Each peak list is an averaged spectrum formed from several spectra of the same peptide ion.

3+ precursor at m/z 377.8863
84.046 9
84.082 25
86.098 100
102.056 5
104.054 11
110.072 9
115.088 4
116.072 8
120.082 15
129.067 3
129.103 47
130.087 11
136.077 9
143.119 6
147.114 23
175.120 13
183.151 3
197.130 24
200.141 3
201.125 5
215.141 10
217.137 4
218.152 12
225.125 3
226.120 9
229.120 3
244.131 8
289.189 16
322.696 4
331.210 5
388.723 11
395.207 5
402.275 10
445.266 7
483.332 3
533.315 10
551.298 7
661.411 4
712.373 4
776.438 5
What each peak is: 147.114 = y1 | 218.152 = y2 | 289.189 = y3 | 402.275 = y4 | 533.315 = y5 | 661.411 = y6 | 331.210 = y6^2+ | 776.438 = y7 | 388.723 = y7^2+ | 445.266 = y8^2+ | 129.103 = y1-H2O | 130.087 = y1-NH3 | 200.141 = y2-H2O | 201.125 = y2-NH3 | 322.696 = y6-NH3^2+ | 225.125 = b2-H2O | 712.373 = b6-H2O | 102.056 = a1 | 215.141 = a2 | 229.120 = internal LD | 244.131 = internal DK | 84.046 = imm E-H2O | 84.082 = imm K-NH3 | 86.098 = imm L/I | 104.054 = imm M
Best match: ELLDKMLAAK (prob. 99%)
Modifications: none; Explained intensity: 74%; Backbone bonds with an ion: 8 of 9; Source protein: Oligopeptidase A (prlC, P27298); Species: Escherichia coli

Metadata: The origin of the sample is Escherichia coli. The data were collected using HCD fragmentation.